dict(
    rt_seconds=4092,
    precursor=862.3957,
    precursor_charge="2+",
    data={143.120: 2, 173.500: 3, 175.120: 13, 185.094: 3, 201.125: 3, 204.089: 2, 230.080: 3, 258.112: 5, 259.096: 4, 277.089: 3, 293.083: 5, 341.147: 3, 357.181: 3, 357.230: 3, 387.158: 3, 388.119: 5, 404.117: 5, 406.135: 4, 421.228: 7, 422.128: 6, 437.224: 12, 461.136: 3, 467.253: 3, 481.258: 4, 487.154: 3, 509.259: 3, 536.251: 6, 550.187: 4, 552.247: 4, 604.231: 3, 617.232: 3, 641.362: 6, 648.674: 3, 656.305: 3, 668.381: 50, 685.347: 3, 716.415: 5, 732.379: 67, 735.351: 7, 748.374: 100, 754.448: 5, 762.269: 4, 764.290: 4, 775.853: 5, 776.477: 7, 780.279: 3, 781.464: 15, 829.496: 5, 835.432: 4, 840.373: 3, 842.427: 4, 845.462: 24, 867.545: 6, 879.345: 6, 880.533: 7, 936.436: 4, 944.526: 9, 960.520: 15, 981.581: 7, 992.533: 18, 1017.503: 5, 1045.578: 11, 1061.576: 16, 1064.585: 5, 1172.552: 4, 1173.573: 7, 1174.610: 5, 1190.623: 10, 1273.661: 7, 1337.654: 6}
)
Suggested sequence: GAEEM(diox)ETVIPVDVM(ox)R [fairly confident]
Mass error: -2.1 ppm
Explained intensity: 45%
Backbone bonds with an ion: 10 of 14
Organism: Sus scrofa
Observed mass: 1722.777 Da
Annotation: 175.120 is y1; 258.112 is b3; 357.230 is y3-64; 387.158 is b4; 404.117 is EEM(diox)-18 internal; 421.228 is y3; 422.128 is EEM(diox) internal; 536.251 is y4; 550.187 is b5; 668.381 is y6-64; 732.379 is y6; 762.269 is b7-18; 780.279 is b7; 781.464 is y7-64; 845.462 is y7; 879.345 is b8; 880.533 is y8-64; 944.526 is y8; 981.581 is y9-64; 1045.578 is y9; 1174.610 is y10; 1273.661 is y11-64; 1337.654 is y11

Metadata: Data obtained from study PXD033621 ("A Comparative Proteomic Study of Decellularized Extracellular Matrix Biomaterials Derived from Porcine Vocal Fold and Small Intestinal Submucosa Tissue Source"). organism=Sus scrofa. The study compares the proteomes of decellularized extracellular matrix (dECM) biomaterials from two porcine tissue sources. Native vocal fold tissue, vocal fold dECM, and a commercial small intestinal submucosa dECM were each analysed in six runs. Recorded for this sample: material: small intestinal submucosa; treatment: decellularized (commercial). The proteins underwent trypsin digestion. MS used: Orbitrap Fusion.